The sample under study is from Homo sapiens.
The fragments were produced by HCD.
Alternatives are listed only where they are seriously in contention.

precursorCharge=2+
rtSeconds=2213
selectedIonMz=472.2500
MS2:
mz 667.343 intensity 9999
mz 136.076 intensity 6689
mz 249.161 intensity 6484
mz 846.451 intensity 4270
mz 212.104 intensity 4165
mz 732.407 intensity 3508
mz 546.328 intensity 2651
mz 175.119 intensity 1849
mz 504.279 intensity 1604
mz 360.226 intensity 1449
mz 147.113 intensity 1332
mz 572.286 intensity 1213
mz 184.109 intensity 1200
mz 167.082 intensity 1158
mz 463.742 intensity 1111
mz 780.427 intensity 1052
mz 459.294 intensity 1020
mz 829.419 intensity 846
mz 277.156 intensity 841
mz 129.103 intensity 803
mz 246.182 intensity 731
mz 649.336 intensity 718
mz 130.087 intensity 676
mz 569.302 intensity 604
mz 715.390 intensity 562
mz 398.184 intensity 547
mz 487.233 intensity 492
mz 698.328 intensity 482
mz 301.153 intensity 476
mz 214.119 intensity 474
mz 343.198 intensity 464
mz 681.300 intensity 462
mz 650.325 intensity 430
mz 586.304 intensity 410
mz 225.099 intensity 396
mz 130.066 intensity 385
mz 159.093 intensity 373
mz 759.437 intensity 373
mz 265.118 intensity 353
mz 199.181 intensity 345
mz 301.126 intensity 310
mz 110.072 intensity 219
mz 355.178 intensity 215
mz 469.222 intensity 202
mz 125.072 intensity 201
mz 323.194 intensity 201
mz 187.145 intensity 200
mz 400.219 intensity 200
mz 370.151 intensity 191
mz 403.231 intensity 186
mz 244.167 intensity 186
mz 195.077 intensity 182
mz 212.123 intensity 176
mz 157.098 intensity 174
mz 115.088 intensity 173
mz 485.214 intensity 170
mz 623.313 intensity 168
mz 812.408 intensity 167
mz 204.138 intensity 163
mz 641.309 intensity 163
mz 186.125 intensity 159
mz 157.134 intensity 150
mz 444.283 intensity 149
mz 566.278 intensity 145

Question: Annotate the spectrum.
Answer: 147.113: y1; 246.182: y2; 360.226: y3; 459.294: y4; 546.328: y5; 732.407: y6; 846.451: y7; 212.104: b2; 398.184: b3; 485.214: b4; 698.328: b6; 129.103: y1-H2O; 130.087: y1-NH3; 343.198: y3-NH3; 829.419: y7-NH3; 195.077: b2-NH3; 566.278: b5-H2O; 681.300: b6-NH3; 184.109: a2; 463.742: precursor-NH3++; 301.153: int SVN; 400.219: int SVNV; 487.233: int NWSV; 159.093: imm(W)

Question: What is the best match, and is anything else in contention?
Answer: PNWSVNVK - 0.90

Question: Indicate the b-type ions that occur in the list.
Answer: b2, b3, b4 and b6.

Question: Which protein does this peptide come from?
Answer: Serine/threonine-protein kinase DCLK1 (DCLK1, O15075), residues 148 to 155 (shared; other genes: 1).

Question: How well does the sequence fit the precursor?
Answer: Theoretical m/z = 472.2534, thus error = -7.3 ppm.

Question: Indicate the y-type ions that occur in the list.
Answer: y1, y2, y3, y4, y5, y6 and y7.